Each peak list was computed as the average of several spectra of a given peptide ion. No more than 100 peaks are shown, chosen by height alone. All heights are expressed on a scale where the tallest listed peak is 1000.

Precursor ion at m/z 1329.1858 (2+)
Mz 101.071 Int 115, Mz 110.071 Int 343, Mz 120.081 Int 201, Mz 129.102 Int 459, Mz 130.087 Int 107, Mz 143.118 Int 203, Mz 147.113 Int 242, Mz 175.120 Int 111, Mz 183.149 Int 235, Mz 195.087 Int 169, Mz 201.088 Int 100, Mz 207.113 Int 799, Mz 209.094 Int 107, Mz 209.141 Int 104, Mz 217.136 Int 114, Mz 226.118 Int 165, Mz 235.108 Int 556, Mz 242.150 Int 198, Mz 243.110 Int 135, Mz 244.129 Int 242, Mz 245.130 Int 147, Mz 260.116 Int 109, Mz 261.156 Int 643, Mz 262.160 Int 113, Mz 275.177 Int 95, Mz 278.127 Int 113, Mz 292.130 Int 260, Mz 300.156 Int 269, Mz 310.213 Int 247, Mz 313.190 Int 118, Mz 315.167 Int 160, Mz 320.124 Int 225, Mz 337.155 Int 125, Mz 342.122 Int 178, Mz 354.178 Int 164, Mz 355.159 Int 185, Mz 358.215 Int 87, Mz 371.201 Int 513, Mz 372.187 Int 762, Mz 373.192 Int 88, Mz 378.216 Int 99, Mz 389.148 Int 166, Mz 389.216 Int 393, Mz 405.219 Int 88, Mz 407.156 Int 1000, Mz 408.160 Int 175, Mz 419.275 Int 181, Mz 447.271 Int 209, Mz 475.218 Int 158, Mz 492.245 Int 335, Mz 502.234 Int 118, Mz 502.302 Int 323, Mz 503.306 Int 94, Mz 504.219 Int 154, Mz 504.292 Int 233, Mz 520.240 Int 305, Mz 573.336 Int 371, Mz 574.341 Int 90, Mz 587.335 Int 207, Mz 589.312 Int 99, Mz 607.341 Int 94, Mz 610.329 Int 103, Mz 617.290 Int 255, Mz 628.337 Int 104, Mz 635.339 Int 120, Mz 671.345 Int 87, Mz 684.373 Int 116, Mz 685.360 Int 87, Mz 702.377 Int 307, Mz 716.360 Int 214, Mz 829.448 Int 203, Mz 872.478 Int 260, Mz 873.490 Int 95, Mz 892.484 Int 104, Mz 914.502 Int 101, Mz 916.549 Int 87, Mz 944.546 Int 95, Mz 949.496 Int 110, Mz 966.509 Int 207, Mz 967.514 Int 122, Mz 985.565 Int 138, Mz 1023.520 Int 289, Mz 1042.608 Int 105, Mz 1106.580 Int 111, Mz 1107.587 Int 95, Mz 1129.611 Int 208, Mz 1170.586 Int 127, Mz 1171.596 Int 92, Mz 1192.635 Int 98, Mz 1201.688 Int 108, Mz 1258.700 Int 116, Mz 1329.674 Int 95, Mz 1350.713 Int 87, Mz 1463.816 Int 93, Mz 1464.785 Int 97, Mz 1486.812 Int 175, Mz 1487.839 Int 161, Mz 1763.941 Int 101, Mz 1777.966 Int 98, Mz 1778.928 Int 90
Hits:
1) SFGDIPLVHGM[+15.9949]PFISGIGIEALQN[+0.9840]K: 70%
2) SFGDIPLVHGM[+15.9949]PFISGIGIEALQ[+0.9840]NK: 15%
Localization is not certain.
Protein match: PTS system galactitol-specific EIIB component (gatB, P37188) | Protein positions: 63-87
Fragment assignments under the best match: imm Q 101.071; imm H 110.071; imm F 120.081; y1-H2O 129.102; y1-NH3 130.087; y1 147.113; a2 207.113; b2 235.108; y2-H2O 244.129; b3 292.130; int(GIE) 300.156; int(PLV) 310.213; int(ALQ) 313.190; int(SGIG) 315.167; int(FGD) 320.124; int(HGM[+15.9949]) 342.122; int(PFI) 358.215; y3-H2O 372.187; y3-H2O isotope 373.192; b4-H2O 389.148; int(FISG) 405.219; b4 407.156; b4 isotope 408.160; int(PLVH) 447.271; a5 492.245; b5-H2O 502.234; int(PLVHG) 504.292; b5 520.240; b6 617.290; y6-H2O 685.360; b8 829.448; b9 966.509; b9 isotope 967.514; b10 1023.520; b11-CH4SO 1106.580; b11-CH4SO isotope 1107.587; y14 1487.839

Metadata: The sample analysed here came from Escherichia coli. Ion dissociation was performed by HCD.